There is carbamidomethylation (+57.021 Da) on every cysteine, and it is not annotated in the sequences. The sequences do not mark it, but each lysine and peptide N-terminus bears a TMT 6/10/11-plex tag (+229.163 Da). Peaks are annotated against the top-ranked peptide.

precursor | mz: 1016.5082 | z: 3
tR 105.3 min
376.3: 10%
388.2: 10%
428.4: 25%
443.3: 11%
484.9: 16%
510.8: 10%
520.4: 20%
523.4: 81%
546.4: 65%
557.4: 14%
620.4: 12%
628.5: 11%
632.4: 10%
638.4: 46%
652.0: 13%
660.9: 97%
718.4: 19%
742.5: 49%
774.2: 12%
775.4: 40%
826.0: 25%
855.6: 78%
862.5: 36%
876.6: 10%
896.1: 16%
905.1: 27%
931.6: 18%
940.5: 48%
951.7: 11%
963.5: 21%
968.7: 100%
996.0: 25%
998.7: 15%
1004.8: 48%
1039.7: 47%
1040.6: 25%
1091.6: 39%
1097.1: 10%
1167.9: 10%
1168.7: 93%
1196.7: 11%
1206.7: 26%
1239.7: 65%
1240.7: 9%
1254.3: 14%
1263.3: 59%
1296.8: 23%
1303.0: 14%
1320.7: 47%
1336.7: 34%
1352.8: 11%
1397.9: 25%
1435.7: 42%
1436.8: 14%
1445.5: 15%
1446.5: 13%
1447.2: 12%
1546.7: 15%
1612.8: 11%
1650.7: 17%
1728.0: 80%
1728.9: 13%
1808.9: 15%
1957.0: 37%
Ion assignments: 376.3 (y1) | 523.4 (y2) | 638.4 (y3) | 775.4 (y4) | 388.2 (y4^2) | 862.5 (y5) | 963.5 (y6) | 510.8 (y7^2) | 1091.6 (y8) | 546.4 (y8^2) | 1206.7 (y9) | 632.4 (y10^2) | 1320.7 (y11) | 660.9 (y11^2) | 1435.7 (y12) | 718.4 (y12^2) | 1650.7 (y14) | 826.0 (y14^2) | 876.6 (y15^2) | 1808.9 (y16) | 905.1 (y16^2) | 940.5 (y17^2) | 1004.8 (y18^2) | 1097.1 (y20^2) | 1303.0 (y24^2) | 1352.8 (y25^2) | 443.3 (b2) | 557.4 (b3) | 628.5 (b4) | 742.5 (b5) | 855.6 (b6) | 428.4 (b6^2) | 968.7 (b7) | 484.9 (b7^2) | 1039.7 (b8) | 520.4 (b8^2) | 1168.7 (b9) | 1239.7 (b10) | 1296.8 (b11) | 1397.9 (b12) | 1612.8 (b14) | 1728.0 (b15) | 1957.0 (b18) | 1263.3 (b24^2) | 1336.7 (b25^2) | 896.1 (y16-H2O^2) | 931.6 (y17-H2O^2) | 996.0 (y18-H2O^2) | 1196.7 (b23-H2O^2) | 1254.3 (b24-H2O^2) | 620.4 (y3-H2O or b10^2) | 1240.7 (b10 iso1) | 1436.8 (y12 iso1) | 1728.9 (b15 iso1)
Best hit: NVNANLLAEAGTSQDGGDAGTSHDFK (confidence 0.99)
Modifications: only the fixed ones; Chemical formula: C122[13C]8H205N35[15N]2O47; Precursor error: +1.0 ppm; Bond coverage: 24 of 25; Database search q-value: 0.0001; Species: Homo sapiens; Observed mass: 3046.503 Da

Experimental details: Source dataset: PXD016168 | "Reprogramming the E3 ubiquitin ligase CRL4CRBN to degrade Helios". The sample comes from Homo sapiens. Sample conditions: run type: fraction series; strain: Jurkat; material: cells; health: T-cell acute lymphoblastic leukemia cell line; time: 4 hours; tmt channels: vehicle (DMSO) x3, ALV1 1 µM, ALV2 1 µM; fraction: 19. Protease used: trypsin. Fragment spectra were generated by CID and measured on Orbitrap Fusion Lumos. MS2 resolution: low (0.5 m/z tolerance).